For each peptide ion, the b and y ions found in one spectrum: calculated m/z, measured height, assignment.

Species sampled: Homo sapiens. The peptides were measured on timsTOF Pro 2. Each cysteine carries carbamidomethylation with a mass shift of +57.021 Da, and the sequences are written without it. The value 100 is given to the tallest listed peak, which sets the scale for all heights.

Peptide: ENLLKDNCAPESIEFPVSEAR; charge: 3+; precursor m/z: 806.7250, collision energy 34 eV
329.680 69.7 y6++ | 357.177 54.0 b3 | 375.199 79.8 y3 | 403.214 96.6 y7++ | 470.261 29.2 b4 | 494.232 50.6 b8++ | 524.277 59.6 y9++ | 529.750 30.3 b9++ | 561.299 47.2 y5 | 598.356 30.3 b5
642.798 80.9 b11++ | 658.352 100.0 y6 | 680.841 66.3 y12++ | 686.314 77.5 b12++ | 805.420 51.7 y7 | 807.377 60.7 b14++ | 827.426 13.5 b7 | 934.463 25.9 y8 | 1047.547 12.4 y9 | 1058.494 94.4 b9
1088.041 64.1 y19++ | 1134.579 54.0 y10 | 1360.674 47.2 y12 | 1371.621 11.2 b12

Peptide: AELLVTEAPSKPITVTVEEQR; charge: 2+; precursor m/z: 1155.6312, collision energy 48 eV
427.255 25.0 b4 | 432.220 54.2 y3 | 526.324 47.9 b5 | 561.263 27.1 y4 | 627.371 91.7 b6 | 756.414 100.0 b7 | 827.451 52.1 b8 | 1171.632 52.1 y10 | 1483.812 54.2 y13

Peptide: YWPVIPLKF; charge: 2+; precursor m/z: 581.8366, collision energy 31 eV
294.181 100.0 y2 | 350.150 26.4 b2 | 407.265 42.5 y3 | 504.318 89.6 y4 | 617.402 11.5 y5 | 716.471 95.4 y6 | 813.523 77.0 y7

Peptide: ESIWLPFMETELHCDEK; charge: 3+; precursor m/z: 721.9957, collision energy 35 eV
330.166 53.9 b3 | 391.182 12.1 y3 | 516.245 25.3 b4 | 551.213 62.6 y4 | 629.329 11.0 b5 | 646.268 67.0 y10++ | 688.272 12.1 y5 | 719.802 58.3 y11++ | 768.329 100.0 y12++ | 801.356 29.7 y6
873.451 22.0 b7 | 917.911 46.1 y14++ | 930.399 38.5 y7 | 1031.446 13.2 y8 | 1160.489 49.4 y9 | 1291.529 59.3 y10 | 1438.598 25.3 y11 | 1535.651 34.1 y12

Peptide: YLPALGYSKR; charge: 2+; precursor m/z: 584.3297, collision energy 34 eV
277.155 74.2 b2 | 303.214 60.6 y2 | 390.246 80.3 y3 | 445.245 18.2 b4 | 553.309 16.7 y4 | 610.331 100.0 y5 | 723.415 78.8 y6 | 794.452 71.2 y7 | 891.505 69.7 y8

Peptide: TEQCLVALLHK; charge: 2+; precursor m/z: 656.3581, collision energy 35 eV
284.172 95.6 y2 | 397.256 11.1 y3 | 510.340 100.0 y4 | 519.187 23.3 b4 | 581.377 72.2 y5 | 680.445 25.6 y6 | 793.529 53.3 y7 | 953.560 37.8 y8 | 1081.619 11.1 y9 | 1165.603 44.4 b10